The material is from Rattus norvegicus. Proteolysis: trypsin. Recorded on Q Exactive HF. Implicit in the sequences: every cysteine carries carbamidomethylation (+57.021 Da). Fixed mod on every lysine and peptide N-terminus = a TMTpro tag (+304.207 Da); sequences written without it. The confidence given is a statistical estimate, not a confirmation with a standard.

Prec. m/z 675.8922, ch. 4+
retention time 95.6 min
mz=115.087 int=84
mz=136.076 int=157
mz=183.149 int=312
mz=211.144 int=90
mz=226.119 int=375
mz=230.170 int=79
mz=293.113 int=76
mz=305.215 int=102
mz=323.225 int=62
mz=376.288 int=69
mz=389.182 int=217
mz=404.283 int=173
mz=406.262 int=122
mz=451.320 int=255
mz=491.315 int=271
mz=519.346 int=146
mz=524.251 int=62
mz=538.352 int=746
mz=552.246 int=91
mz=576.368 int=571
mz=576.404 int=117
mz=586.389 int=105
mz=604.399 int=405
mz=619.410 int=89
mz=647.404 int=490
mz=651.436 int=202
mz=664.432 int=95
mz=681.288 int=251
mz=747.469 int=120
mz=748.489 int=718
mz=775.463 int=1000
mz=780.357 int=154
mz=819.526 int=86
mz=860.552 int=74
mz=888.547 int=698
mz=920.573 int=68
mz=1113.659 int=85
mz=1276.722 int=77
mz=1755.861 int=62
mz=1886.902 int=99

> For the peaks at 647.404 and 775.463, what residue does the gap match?
Observed difference: 128.059. Matching residue: glutamine (Q). Residue mass: 128.059.

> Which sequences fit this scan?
{"TLGAQLPQYYEVLTAPISK": "secure, 99%"}

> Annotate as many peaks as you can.
  136.08 imm. Y
  183.15 int(LP-CO)
  211.14 int(LP)
  226.12 int(PQ)
  293.11 int(YE)
  305.22 cleaved tag
  389.18 int(PQY)
  406.26 b1
  451.32 y1
  519.35 b2
  538.35 y2
  552.25 int(PQYY)
  576.37 b3
  619.41 a4
  647.40 b4
  651.44 y3
  681.29 int(PQYYE)
  747.47 a5
  748.49 y4
  775.46 b5
  780.36 int(PQYYEV)
  819.53 y5
  860.55 a6
  888.55 b6
  920.57 y6
  1113.66 b8
  1276.72 b9

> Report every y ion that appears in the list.
y1, y2, y3, y4, y5 and y6.

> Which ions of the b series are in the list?
b1, b2, b3, b4, b5, b6, b8 and b9.

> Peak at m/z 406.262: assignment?
m/z 406.262 is b1: the first residue (T), charge 1+.